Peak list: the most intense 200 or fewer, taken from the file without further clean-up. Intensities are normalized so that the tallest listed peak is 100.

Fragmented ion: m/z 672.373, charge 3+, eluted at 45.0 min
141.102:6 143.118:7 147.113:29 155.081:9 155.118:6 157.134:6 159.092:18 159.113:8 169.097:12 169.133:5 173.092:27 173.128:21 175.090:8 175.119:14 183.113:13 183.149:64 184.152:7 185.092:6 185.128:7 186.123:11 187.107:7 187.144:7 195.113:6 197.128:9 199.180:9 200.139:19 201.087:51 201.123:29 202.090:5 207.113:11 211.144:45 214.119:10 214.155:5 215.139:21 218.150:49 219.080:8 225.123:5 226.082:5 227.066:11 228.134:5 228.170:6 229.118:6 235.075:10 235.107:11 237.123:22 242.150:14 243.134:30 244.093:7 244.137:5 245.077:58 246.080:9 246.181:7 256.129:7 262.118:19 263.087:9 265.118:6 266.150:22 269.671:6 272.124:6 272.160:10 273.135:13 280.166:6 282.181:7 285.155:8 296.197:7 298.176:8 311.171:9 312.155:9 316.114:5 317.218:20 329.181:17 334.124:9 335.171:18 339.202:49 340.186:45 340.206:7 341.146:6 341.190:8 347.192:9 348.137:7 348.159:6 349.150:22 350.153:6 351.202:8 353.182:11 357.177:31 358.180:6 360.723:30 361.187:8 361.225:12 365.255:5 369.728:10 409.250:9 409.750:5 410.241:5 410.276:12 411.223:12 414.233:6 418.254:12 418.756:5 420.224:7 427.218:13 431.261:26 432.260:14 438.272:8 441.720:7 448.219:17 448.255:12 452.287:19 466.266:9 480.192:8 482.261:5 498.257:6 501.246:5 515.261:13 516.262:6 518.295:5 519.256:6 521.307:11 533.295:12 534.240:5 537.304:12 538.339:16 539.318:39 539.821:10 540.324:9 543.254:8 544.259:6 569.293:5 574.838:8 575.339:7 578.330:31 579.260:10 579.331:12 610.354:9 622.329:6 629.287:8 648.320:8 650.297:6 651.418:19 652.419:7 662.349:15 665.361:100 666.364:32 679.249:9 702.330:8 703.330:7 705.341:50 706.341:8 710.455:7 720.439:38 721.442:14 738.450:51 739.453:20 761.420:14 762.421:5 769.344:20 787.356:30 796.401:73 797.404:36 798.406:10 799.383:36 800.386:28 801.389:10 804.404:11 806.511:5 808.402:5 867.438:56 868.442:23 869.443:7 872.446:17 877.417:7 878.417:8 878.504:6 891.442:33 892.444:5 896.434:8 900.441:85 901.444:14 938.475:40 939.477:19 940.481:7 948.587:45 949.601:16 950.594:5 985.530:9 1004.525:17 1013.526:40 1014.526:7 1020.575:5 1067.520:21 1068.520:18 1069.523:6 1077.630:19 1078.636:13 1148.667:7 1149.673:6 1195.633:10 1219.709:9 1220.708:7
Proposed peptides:
1. KAPIQLSPLEAAMSFNVAK [99%]
Modifications: none
Formula: C91H151N23O26S
Intensity explained: 48%
Source protein: Fatty acid oxidation complex subunit alpha (fadB, B6EGU2)
Protein positions: 219-237
Organism: Aliivibrio salmonicida
Neutral mass: 2014.097 Da
Stretches of unproven order: K1-A2, P3-I4
Fragment annotation:
mz,ion
147.113,y(1)
218.150,y(2)
317.218,y(3)
159.113,y(3)²⁺
431.261,y(4)
578.330,y(5)
665.361,y(6)
796.401,y(7)
867.438,y(8)
938.475,y(9)
1067.520,y(10)
200.139,b(2)
410.276,b(4)
538.339,b(5)
269.671,b(5)²⁺
651.418,b(6)
738.450,b(7)
369.728,b(7)²⁺
418.254,b(8)²⁺
948.587,b(9)
1077.630,b(10)
539.318,b(10)²⁺
1148.667,b(11)
574.838,b(11)²⁺
1219.709,b(12)
610.354,b(12)²⁺
201.123,y(2)-NH3
414.233,y(4)-NH3
183.113,b(2)-NH3
280.166,b(3)-NH3
197.128,b(4)-NH3²⁺
521.307,b(5)-NH3
720.439,b(7)-H2O
360.723,b(7)-H2O²⁺
409.250,b(8)-H2O²⁺
710.455,a(7)
272.124,int. EAA
282.181,int. API
285.155,int. NVA
298.176,int. LSP
311.171,int. QLS-H2O
329.181,int. QLS
339.202,int. PIQ
340.186,int. PLE
349.150,int. SFN
361.187,int. FNV
410.241,int. APIQ
411.223,int. PLEA
427.218,int. SPLE
448.219,int. SFNV
452.287,int. PIQL
480.192,int. MSFN
482.261,int. PLEAA
340.206,int. PIQ M+1
341.190,int. PLE M+1
350.153,int. SFN M+1
361.225,b(7)-H2O²⁺ M+1
409.750,b(8)-H2O²⁺ M+1
418.756,b(8)²⁺ M+1
432.260,y(4) M+1
539.821,b(10)²⁺ M+1
540.324,b(10)²⁺ M+2
575.339,b(11)²⁺ M+1
579.331,y(5) M+1
652.419,b(6) M+1
666.364,y(6) M+1
721.442,b(7)-H2O M+1
739.453,b(7) M+1
797.404,y(7) M+1
798.406,y(7) M+2
868.442,y(8) M+1
869.443,y(8) M+2
939.477,y(9) M+1
940.481,y(9) M+2
1068.520,y(10) M+1
1069.523,y(10) M+2
1078.636,b(10) M+1
1149.673,b(11) M+1
1220.708,b(12) M+1
Likely interfering peptide: DRIEDASLILSVGDSVEAK, charge 3, m/z 673.02; its peaks: y(3) 347.192, y(5) 533.295, b(5) 629.287, y(6) 648.320, y(7) 705.341, b(7) 787.356, y(8) 804.404, y(9) 891.442, b(8) 900.441, y(10) 1004.525, b(9) 1013.526

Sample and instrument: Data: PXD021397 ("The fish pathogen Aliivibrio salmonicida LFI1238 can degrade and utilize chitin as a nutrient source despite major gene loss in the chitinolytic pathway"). The sample material stems from Aliivibrio salmonicida LFI1238. Conditions of this sample: strain: LFI1238; medium: minimal medium with 1% beta-chitin as sole carbon source; time: mid-exponential phase. Proteins were digested with trypsin. The instrument in this experiment was Q Exactive; ions were fragmented by HCD.